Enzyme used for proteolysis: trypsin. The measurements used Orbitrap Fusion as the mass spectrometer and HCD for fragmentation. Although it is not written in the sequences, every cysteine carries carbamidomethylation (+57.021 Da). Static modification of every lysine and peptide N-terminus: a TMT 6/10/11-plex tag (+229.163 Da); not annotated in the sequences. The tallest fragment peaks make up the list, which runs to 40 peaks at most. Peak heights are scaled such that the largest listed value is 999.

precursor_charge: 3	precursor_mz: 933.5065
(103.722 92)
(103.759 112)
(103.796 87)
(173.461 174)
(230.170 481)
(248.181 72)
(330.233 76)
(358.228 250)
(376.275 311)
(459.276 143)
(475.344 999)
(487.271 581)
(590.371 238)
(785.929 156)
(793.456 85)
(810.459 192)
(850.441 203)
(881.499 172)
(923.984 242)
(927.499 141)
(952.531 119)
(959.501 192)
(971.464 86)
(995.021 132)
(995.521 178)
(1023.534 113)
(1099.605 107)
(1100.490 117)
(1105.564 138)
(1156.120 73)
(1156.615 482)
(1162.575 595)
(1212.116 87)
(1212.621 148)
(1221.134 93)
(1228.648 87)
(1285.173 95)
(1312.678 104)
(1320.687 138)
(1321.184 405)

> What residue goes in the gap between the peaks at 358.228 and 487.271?
The peaks are 129.043 apart, matching glutamate (E) with residue mass 129.043.

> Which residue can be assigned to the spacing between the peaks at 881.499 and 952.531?
For a gap of 71.032, the match is alanine (A), with residue mass 71.037.

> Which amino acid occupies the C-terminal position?
Lysine (K)

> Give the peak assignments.
376.275 is y1, 475.344 is y2, 590.371 is y3, 810.459 is y5, 881.499 is y6, 952.531 is y7, 1099.605 is y8, 1228.648 is y9, 793.456 is y10++, 1156.615 is y17++, 1221.134 is y18++, 358.228 is b1, 487.271 is b2, 971.464 is b7, 785.929 is b10++, 850.441 is b11++, 923.984 is b12++, 959.501 is b13++, 995.021 is b14++, 1023.534 is b15++, 1162.575 is b17++, 1212.116 is b18++, 1212.621 is y18-NH3++, 330.233 is a1, 459.276 is a2, 927.499 is prec-H2O+++, 230.170 is cleaved tag, 995.521 is b14++ isotope

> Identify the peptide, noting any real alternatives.
QEPGSNEEIKEFAAGYN[Deamidated]VK [strong]

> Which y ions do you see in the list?
y1, y2, y3, y5, y6, y7, y8, y9, y10, y17 and y18.

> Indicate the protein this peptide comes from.
Phospholipid hydroperoxide glutathione peroxidase GPX4 (GPX4, P36969), residues 108 to 126.

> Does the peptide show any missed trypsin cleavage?
The number of missed sites is 1: after K10.